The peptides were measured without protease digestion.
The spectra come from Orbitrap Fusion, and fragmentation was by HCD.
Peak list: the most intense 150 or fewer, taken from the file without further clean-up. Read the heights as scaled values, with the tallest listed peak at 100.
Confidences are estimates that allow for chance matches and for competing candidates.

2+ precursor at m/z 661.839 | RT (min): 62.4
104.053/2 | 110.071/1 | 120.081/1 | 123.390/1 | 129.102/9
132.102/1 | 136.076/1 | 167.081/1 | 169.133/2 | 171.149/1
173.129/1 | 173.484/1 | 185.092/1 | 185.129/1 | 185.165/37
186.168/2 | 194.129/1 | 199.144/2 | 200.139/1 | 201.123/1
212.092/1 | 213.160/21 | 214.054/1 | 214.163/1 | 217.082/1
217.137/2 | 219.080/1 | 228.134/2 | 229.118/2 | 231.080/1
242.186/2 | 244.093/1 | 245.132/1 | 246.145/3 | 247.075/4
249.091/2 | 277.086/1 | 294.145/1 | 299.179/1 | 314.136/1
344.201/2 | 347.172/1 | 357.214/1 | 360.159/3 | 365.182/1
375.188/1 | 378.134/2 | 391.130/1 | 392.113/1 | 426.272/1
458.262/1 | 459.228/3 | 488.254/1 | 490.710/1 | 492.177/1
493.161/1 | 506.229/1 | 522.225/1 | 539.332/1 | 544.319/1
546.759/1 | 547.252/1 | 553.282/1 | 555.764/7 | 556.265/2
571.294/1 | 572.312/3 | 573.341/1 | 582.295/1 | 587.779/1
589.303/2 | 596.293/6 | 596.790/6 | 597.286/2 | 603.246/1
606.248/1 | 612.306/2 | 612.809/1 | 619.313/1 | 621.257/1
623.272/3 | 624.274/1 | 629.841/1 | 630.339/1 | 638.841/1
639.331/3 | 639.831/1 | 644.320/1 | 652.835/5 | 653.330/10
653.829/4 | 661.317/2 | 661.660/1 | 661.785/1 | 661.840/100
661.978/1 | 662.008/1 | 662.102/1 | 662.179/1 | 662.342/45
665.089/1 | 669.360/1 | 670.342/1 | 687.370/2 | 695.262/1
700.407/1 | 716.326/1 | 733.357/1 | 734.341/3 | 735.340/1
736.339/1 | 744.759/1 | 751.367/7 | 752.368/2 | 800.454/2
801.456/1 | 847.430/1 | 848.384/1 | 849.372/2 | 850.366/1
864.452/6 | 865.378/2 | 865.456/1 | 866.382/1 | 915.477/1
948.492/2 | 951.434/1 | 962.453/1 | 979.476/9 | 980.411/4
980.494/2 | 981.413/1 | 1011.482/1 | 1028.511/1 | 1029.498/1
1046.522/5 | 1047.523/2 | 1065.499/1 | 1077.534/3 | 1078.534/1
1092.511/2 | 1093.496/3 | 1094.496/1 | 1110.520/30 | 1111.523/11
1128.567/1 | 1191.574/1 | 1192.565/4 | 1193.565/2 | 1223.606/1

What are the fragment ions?
y1 = 132.102; y2 = 246.145; y3 = 375.188; y4 = 522.225; y5 = 623.272; y6 = 751.367; y7 = 864.452; y8 = 979.476; y9 = 1110.520; y9^2 = 555.764; y10 = 1223.606; y10^2 = 612.306; b2 = 213.160; b3 = 344.201; b4 = 459.228; b5 = 572.312; b6 = 700.407; b8 = 948.492; b9 = 1077.534; b10 = 1191.574; b10^2 = 596.293; y2-H2O = 228.134; y2-NH3 = 229.118; y5-NH3 = 606.248; y6-CH4SO = 687.370; y6-H2O = 733.357; y6-NH3 = 734.341; y7-CH4SO = 800.454; y7-NH3 = 847.430; y8-CH4SO = 915.477; y8-NH3 = 962.453; y9-CH4SO = 1046.522; y9-H2O = 1092.511; y9-NH3 = 1093.496; y9-H2O^2 = 546.759; y9-NH3^2 = 547.252; b10-NH3^2 = 587.779; a2 = 185.165; a5 = 544.319; parent-CH4SO^2 = 629.841; parent-H2O^2 = 652.835; parent-NH3^2 = 653.330; parent^2 = 661.840; IM-CO internal = 217.137; MD-CO internal = 219.080; TM(ox)-H2O internal = 231.080; LK internal = 242.186; EN internal = 244.093; IM internal = 245.132; MD internal = 247.075; TM(ox) internal = 249.091; M(ox)E internal = 277.086; DLK internal = 357.214; IMD internal = 360.159; TM(ox)E internal = 378.134; M(ox)EN internal = 391.130; DLKT internal = 458.262; MDLK internal = 488.254; TM(ox)EN internal = 492.177; KTM(ox)E internal = 506.229; immonium M = 104.053; a2 13C = 186.168; b2 13C = 214.163; y9^2 13C = 556.265; b10^2 13C = 596.790; b10^2 13C2 = 597.286; y10^2 13C = 612.809; y5 13C = 624.274; parent-CH4SO^2 13C = 630.339; parent-NH3^2 13C = 653.829; y6-NH3 13C = 735.340; y6 13C = 752.368; y7-CH4SO 13C = 801.456; y7 13C = 865.456; y9-CH4SO 13C = 1047.523; b9 13C = 1078.534; y9-NH3 13C = 1094.496; y9 13C = 1111.523

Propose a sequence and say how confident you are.
VIMDLKTM(ox)ENL (99%)

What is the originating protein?
Interferon-induced protein 44 (IFI44, Q8TCB0), residues 123 to 133.